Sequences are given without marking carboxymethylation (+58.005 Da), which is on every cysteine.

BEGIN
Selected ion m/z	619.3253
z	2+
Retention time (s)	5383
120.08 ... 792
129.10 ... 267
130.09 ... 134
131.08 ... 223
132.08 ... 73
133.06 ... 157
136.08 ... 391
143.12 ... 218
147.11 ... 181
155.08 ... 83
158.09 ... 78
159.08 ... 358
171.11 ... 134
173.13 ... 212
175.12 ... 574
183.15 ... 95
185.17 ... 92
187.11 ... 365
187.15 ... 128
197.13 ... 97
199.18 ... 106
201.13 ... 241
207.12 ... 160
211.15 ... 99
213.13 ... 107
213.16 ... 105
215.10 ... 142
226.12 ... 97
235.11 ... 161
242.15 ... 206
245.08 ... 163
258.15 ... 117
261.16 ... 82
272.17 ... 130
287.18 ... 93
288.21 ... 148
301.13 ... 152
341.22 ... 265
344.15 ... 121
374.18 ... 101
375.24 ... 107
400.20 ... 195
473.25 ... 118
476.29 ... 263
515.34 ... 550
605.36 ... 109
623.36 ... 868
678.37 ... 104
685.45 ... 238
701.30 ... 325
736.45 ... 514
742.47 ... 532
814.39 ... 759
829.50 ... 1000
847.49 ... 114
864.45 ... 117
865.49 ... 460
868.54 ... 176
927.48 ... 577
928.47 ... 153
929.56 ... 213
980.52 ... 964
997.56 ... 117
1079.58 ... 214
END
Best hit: SAVDELFTSLR (0.99)
Modified residues: none | Monoisotopic mass: 1236.6350 Da | Intensity explained: 36% | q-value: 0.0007 | Source protein: Sec1 family domain containing 2 (SCFD2, A0A4X1U9Q4) | Protein positions: 535-545 | Organism: Sus scrofa | Measured neutral mass: 1236.636 Da | Residues whose order the peaks leave open: S1-A2
Assignments:
120.08	imm(F)
131.08	a2+
158.09	y1-NH3+
159.08	b2+
175.12	y1+
258.15	b3+
288.21	y2+
344.15	internal VDE
375.24	y3+
476.29	y4+
623.36	y5+
736.45	y6+
847.49	y7-H2O+
865.49	y7+
980.52	y8+
1079.58	y9+

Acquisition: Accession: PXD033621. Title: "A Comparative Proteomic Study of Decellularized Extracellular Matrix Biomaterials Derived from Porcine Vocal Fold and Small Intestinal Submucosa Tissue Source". Species of origin: Sus scrofa. Protein digestion was performed with trypsin. Data acquired on Orbitrap Fusion.